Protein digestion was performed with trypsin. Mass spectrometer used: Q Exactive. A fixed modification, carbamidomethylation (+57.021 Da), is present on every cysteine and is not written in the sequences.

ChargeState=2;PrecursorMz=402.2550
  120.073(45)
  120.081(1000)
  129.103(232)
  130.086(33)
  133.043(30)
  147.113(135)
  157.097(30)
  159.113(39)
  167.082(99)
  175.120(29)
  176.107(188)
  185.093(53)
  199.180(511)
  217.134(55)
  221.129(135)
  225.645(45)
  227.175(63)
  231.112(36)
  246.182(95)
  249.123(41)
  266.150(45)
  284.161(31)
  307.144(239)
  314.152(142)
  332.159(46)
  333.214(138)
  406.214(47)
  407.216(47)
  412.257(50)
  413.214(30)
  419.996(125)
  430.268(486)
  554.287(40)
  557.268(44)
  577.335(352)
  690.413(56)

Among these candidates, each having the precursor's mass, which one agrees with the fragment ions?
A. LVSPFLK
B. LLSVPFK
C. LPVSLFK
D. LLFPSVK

Which one? D, LLFPSVK. Matched ions (b and y): 2 for A, 4 for B, 2 for C and 7 for D.

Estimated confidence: 99%
Fragment annotation: 120.08 is imm(F), 129.10 is y1-H2O, 130.09 is y1-NH3, 147.11 is y1, 157.10 is internal-PS-CO, 167.08 is internal-PS-H2O, 185.09 is internal-PS, 199.18 is a2, 227.18 is b2, 246.18 is y2, 266.15 is internal-PSV-H2O, 284.16 is internal-PSV, 314.15 is internal-FPS-H2O, 332.16 is internal-FPS, 333.21 is y3, 412.26 is y4-H2O, 430.27 is y4, 577.34 is y5, 690.41 is y6